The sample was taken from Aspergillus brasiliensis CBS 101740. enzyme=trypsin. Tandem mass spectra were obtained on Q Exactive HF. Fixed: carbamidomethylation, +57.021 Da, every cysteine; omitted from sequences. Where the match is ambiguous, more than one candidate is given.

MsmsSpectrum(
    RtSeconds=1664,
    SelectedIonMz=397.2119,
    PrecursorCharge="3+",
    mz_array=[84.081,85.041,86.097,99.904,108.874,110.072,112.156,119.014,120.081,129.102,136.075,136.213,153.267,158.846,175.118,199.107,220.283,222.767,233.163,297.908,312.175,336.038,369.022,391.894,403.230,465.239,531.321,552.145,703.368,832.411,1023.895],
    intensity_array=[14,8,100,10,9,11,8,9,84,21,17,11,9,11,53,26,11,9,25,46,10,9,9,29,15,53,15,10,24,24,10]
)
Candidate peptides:
#1 IFPEGDKLDR (confidence 0.99)
Modified residues: none; Formula: C53H84N14O17; Error: -0.0 ppm; Intensity explained: 58%; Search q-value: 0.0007; Organism: Aspergillus brasiliensis; Stretches of unproven order: I1-F2, G5-D6, L8-D9
Assigned peaks: 84.08 = K-NH3 immonium, 86.10 = L/I immonium, 120.08 = F immonium, 175.12 = y1, 233.16 = a2, 403.23 = y3, 465.24 = y8 2+, 531.32 = y4, 703.37 = y6, 832.41 = y7